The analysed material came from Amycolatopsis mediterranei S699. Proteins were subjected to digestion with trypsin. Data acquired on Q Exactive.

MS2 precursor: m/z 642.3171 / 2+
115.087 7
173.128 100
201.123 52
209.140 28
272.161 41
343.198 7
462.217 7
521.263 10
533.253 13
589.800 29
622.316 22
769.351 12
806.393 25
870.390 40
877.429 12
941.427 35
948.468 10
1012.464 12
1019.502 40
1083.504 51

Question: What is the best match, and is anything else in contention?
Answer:
#1 TVAAATM[Oxidation]TTSGTR (99%)

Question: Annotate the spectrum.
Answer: a2 173.128, b2 201.123, b3 272.161, b4 343.198, y9-H2O(2+) 462.217, y5 521.263, y11-H2O(2+) 533.253, y6 622.316, y7 769.351, y8-CH4SO 806.393, y8 870.390, y9-CH4SO 877.429, y9 941.427, y10-CH4SO 948.468, y10 1012.464, y11-CH4SO 1019.502, y11 1083.504

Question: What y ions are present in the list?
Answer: y5, y6, y7, y8, y9, y10 and y11.

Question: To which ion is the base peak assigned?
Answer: m/z 173.128 represents a2, namely the first 2 residues (TV), charge 1+, minus CO.

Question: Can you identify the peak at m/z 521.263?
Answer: m/z 521.263 is y5: the last 5 residues (TSGTR), charge 1+.